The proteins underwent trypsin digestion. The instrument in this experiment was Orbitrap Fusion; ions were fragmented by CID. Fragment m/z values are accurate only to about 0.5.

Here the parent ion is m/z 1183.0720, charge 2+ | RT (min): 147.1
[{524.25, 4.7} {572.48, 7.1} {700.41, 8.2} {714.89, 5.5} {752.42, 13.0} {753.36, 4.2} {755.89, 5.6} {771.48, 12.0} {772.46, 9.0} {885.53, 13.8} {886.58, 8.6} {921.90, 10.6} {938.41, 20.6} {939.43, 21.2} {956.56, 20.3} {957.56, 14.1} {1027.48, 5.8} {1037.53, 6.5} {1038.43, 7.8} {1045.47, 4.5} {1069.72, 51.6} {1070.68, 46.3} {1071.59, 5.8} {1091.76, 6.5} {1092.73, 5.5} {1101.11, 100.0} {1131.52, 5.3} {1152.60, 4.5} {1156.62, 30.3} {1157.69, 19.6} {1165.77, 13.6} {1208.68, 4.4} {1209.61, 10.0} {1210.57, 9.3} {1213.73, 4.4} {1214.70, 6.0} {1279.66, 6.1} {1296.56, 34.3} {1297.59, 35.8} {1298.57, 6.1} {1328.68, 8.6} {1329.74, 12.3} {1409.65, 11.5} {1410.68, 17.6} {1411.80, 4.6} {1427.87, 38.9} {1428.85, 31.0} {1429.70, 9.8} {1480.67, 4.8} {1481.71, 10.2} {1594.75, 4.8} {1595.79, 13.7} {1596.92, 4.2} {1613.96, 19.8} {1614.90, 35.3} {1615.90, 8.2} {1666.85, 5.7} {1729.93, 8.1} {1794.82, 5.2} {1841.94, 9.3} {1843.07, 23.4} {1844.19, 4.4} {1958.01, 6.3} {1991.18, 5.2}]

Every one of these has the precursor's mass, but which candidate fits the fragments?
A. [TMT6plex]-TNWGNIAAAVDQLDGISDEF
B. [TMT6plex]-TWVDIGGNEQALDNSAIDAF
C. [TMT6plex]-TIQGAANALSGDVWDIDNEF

C: [TMT6plex]-TIQGAANALSGDVWDIDNEF.

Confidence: fairly high, 90%
Interpreted peaks: 524.25 y4, 572.48 b3, 700.41 b5, 752.42 y6, 753.36 y6 isotope, 771.48 b6, 885.53 b7, 886.58 b7 isotope, 938.41 y7, 939.43 b8-NH3, 956.56 b8, 957.56 b8 isotope, 1037.53 y8, 1069.72 b9, 1152.60 y9, 1156.62 b10, 1157.69 b10 isotope, 1209.61 y10, 1210.57 y10 isotope, 1213.73 b11, 1279.66 y11-NH3, 1296.56 y11, 1328.68 b12, 1409.65 y12, 1410.68 b13-NH3, 1411.80 b13-NH3 isotope, 1427.87 b13, 1428.85 b13 isotope, 1480.67 y13, 1594.75 y14, 1595.79 b14-H2O, 1613.96 b14, 1841.94 b16